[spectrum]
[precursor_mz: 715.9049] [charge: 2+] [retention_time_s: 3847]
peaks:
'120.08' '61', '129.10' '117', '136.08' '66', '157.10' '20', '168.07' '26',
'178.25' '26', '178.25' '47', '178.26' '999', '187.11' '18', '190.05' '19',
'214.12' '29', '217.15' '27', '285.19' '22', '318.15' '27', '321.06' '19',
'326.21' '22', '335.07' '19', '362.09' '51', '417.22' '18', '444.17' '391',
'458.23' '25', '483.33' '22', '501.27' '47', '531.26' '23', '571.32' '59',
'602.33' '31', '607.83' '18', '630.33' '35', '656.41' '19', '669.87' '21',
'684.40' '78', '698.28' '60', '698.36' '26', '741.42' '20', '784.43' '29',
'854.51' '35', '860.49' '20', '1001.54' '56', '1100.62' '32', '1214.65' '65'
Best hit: SNKGAIIGLM[+15.9949]VGGVV [secure]
Monoisotopic mass: 1429.7963 Da
Error: -0.7 ppm
Explained intensity: 18%
Backbone bonds with an ion: 8 of 14
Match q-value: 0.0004
Protein match: Amyloid-beta precursor protein (APP, P05067)
Precursor neutral mass: 1429.795 Da
Residues whose order the peaks leave open: S1-A5
Peaks accounted for:
217.15,y2
458.23,b5
501.27,b10^2
571.32,b6
607.83,b13^2
656.41,a7
684.40,b7
741.42,b8
854.51,b9
860.49,y9
1001.54,b10
1100.62,b11
1214.65,b13

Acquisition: Species: Homo sapiens. Sample details: material: brain tumor tissue; clinical group: medulloblastoma; extract: HLA class II immunoprecipitation (Tü39 and L243). Sample preparation did not include digestion with a protease. The fragmentation method was HCD, and the measurements were made on Orbitrap Fusion Lumos.